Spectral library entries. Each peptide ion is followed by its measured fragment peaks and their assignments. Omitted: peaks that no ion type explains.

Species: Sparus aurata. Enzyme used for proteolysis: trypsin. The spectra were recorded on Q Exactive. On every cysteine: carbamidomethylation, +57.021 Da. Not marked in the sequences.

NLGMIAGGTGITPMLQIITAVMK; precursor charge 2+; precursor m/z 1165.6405
200.138	19	a(2)
228.133	77	b(2)
278.152	15	y(2)
285.154	100	b(3)
388.199	21	a(4)
416.194	44	b(4)
448.258	16	y(4)
470.240	15	int PMLQ
549.304	18	y(5)
583.283	21	b(6)-NH3
775.472	21	y(7)
1244.704	49	y(11)
1245.708	53	y(11) iso1
1345.742	55	y(12)
1515.860	24	y(14)
1730.933	31	y(17)
Confidence: very strong